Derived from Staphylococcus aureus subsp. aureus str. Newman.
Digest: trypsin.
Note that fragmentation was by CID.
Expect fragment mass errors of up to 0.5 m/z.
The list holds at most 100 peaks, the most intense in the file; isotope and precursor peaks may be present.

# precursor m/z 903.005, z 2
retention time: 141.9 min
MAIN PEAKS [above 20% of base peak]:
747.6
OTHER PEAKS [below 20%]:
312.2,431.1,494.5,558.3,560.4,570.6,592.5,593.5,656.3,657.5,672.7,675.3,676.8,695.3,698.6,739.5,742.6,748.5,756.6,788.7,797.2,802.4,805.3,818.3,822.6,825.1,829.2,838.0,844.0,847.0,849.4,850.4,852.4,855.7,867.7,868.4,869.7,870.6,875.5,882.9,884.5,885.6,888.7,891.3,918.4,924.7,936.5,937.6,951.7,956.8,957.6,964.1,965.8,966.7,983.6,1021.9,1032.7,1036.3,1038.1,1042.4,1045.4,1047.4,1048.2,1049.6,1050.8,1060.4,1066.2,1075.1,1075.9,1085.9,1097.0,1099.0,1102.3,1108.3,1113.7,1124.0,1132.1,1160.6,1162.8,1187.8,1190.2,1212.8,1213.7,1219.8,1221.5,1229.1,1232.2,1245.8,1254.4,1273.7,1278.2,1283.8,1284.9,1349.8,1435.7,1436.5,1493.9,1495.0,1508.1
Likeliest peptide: VLVPLAYINFDEYIK(+8.01) (99%)
Mods: a heavy SILAC label on K15 | Formula: C82[13C]6H133N15[15N]2O23 | Calculated mass: 1803.9902 Da | Share of listed intensity explained: 57% | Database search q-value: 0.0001 | Precursor neutral mass: 1803.995 Da | Stretches of unproven order: V1-L2, P4-L5, F10-K15
Matched peaks: b6 at 593.5; y12++ at 747.6; y13++ at 797.2; y6 at 822.6; b8 at 869.7; b8 isotope at 870.6; y7 at 936.5; y7 isotope at 937.6; b9-H2O at 965.8; y8 at 1049.6; y8 isotope at 1050.8; y9 at 1212.8; y9 isotope at 1213.7; y10 at 1283.8; y10 isotope at 1284.9; y12 at 1493.9; y12 isotope at 1495.0